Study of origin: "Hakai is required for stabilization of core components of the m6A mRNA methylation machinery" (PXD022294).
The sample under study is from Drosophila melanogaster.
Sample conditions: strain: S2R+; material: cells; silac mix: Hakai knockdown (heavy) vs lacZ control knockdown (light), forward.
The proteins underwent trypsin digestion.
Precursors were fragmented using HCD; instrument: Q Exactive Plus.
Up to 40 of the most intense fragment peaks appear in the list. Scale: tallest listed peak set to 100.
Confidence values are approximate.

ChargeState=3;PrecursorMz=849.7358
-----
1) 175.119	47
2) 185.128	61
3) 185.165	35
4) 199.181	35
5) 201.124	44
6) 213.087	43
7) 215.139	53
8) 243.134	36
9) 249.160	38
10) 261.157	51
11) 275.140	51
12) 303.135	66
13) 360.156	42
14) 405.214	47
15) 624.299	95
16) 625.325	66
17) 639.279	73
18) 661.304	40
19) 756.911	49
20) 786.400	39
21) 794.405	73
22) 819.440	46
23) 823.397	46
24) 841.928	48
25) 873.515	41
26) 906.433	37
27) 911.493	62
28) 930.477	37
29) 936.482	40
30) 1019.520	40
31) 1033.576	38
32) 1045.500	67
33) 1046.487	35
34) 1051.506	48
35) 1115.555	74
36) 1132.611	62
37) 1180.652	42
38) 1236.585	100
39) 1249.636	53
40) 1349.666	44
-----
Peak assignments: 261.157: y2 +NK, 624.299: y5 +SFE, 794.405: y7 +GI, 1051.506: y9 +EQ, 1236.585: y11 +GQ, 1349.666: y12 +L, 639.279: b5, 213.087: b2-18, 360.156: b3-18, 405.214: internal GISF
Candidate: (+42.01)-STFNFASMAAQLGQEQGISFENK (prob. 0.90)
Calculated mass: 2546.1748 Da | Mass error: +4.2 ppm | Matched intensity: 30% | Protein: Ran GTPase-activating protein (RanGAP, Q9VIW3) | Protein positions: 2-24 | Measured neutral mass: 2546.186 Da | Order not fixed by the main ion series: S1-F5, A6-Q11, G13-Q14, E15-Q16, G17-I18, S19-E21, N22-K23